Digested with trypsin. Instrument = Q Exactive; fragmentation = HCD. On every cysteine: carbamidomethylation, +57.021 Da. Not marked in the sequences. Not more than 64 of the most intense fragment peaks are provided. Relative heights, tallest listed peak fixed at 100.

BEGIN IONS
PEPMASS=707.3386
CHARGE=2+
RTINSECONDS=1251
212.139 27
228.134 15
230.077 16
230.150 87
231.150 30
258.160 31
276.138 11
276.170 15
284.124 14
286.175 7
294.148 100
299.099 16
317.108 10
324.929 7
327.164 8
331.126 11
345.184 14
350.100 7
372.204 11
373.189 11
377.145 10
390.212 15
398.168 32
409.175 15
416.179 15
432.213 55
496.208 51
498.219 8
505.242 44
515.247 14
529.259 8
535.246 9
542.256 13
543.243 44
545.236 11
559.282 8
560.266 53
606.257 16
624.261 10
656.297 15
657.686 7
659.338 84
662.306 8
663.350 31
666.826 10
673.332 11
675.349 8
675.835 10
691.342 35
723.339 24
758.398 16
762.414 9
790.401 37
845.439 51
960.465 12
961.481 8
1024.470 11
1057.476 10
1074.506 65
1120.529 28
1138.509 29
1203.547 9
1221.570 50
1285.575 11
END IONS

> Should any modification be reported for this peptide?
Yes. Modification list: oxidation on M11.

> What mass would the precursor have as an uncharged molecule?
By the relation M = (m/z − 1.00728) × 2, M is 1412.663 Da.

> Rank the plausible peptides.
1) KFNDSVVQSDM[+15.9949]K - 99%

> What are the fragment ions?
294.148 -> y2, 409.175 -> y3, 496.208 -> y4, 624.261 -> y5, 723.339 -> y6, 1024.470 -> y9, 1138.509 -> y10, 1285.575 -> y11, 276.170 -> b2, 390.212 -> b3, 505.242 -> b4, 691.342 -> b6, 790.401 -> b7, 1120.529 -> b10, 230.150 -> y2-CH4SO, 276.138 -> y2-H2O, 432.213 -> y4-CH4SO, 560.266 -> y5-CH4SO, 606.257 -> y5-H2O, 659.338 -> y6-CH4SO, 845.439 -> y8-CH4SO, 960.465 -> y9-CH4SO, 1074.506 -> y10-CH4SO, 1221.570 -> y11-CH4SO, 258.160 -> b2-H2O, 372.204 -> b3-H2O, 373.189 -> b3-NH3, 673.332 -> b6-H2O, 663.350 -> a6, 762.414 -> a7, 286.175 -> internal-SVV, 299.099 -> internal-NDS-H2O, 317.108 -> internal-NDS, 331.126 -> internal-QSD, 350.100 -> internal-SDM[+15.9949], 377.145 -> internal-FND, 416.179 -> internal-NDSV

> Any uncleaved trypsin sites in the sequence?
The missed-cleavage count is 1, with no cut after K1.

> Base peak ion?
Assignment for m/z 294.148: y2, i.e. the last 2 residues (MK), charge 1+.